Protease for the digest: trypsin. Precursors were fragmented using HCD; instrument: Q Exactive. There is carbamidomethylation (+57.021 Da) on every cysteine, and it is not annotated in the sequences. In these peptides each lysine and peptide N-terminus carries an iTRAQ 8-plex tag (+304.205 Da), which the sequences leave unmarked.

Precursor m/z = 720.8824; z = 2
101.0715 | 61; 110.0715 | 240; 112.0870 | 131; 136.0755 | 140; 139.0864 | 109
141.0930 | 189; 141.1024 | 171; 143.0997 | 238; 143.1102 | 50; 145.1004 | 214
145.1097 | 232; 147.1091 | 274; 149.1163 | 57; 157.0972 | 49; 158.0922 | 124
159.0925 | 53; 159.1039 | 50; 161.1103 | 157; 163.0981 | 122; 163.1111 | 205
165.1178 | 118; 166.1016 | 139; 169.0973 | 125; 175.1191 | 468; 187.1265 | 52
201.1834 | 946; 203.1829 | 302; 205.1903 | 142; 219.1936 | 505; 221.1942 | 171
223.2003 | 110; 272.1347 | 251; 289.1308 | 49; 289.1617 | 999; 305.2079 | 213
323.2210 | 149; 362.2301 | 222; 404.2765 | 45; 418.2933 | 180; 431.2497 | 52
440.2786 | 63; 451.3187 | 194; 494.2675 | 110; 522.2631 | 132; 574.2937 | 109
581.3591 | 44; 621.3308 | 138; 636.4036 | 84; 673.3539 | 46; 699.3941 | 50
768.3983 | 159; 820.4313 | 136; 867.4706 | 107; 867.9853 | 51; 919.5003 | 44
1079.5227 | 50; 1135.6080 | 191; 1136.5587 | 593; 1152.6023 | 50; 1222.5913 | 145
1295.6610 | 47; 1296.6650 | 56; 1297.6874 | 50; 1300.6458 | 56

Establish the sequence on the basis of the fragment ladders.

Charge 2+ and m/z 720.8824 put the neutral mass of the precursor at 1439.750 Da.

In the y series, reading runs from the C-terminus and begins at water plus a proton (19.018):
y1 175.1191: +156.1013 = R
y2 289.1617: +114.0426 = N
y 574.2937: +285.1320 = possibly E + R, or V + W (order not shown)
y 673.3539: +99.0602 = V
y 820.4313: +147.0774 = F
y 919.5003: +99.0690 = V
y 1079.5227: +160.0224 = C(+57.02)
Delta (MH+ - last y): 361.23 = G with the terminal +304.21

b fragments, read from the N-terminus, starting with one proton (1.007):
b1 362.2301: +361.2228 = G with the terminal +304.21
b2 522.2631: +160.0330 = C(+57.02)
b3 621.3308: +99.0677 = V
b4 768.3983: +147.0675 = F
b5 867.4706: +99.0723 = V
b 1152.6023: +285.1317 = possibly E + R, or V + W (order not shown)
Last b ion to whole peptide (MH+, less water): 270.14 = possibly N + R (order not shown)

What the steps support is GCVFV<gap 285.1317>NR; they leave the rest open.

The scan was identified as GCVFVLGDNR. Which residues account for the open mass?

285.1317 Da is LGD, whose residues add up to 285.132.
Whole peptide: calculated 1439.750 Da, measured 1439.750.

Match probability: 99%
Peak labels: R-NH3 immonium 112.0870; y1-NH3 158.0922; y1 175.1191; y2-NH3 272.1347; y2 289.1617; b1 362.2301; a2 494.2675; b2 522.2631; y5 574.2937; b3 621.3308; y6 673.3539; b4 768.3983; y7 820.4313; b5 867.4706; y8 919.5003; y9 1079.5227; b8 1152.6023